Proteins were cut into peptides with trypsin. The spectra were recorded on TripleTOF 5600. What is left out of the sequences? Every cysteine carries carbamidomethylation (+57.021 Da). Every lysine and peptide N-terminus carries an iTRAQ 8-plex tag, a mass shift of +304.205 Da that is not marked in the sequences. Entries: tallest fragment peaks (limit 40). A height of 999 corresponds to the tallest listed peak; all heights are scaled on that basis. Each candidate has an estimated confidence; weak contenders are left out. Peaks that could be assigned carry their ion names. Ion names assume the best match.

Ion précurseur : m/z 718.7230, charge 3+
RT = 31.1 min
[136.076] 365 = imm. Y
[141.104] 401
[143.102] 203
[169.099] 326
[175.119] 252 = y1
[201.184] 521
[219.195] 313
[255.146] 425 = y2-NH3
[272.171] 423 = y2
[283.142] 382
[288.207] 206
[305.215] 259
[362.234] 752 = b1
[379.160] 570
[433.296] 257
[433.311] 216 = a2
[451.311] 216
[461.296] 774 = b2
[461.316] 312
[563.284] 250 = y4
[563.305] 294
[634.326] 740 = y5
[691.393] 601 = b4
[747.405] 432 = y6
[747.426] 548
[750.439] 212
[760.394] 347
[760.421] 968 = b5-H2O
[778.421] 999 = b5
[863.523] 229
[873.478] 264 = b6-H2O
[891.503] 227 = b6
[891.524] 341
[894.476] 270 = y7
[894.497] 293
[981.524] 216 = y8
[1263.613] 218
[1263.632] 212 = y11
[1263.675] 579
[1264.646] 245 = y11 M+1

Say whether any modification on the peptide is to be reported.
The answer is no.

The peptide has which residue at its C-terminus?
R, that is, arginine.

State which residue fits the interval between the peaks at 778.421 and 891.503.
The gap comes to 113.082. The residue that fits is leucine or isoleucine (L/I), residue mass 113.084.

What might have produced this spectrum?
GVTESIPANSFLAYQPR, very high

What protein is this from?
NADP-dependent oxidoreductase domain-containing protein (Ahy_A06g027506, A0A445CNX1), residues 1239 to 1255 (other genes whose proteins hold it: 1).

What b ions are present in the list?
b1, b2, b4, b5 and b6.

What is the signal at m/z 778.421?
The peak at m/z 778.421 belongs to b5, i.e. the first 5 residues (GVTES), charge 1+.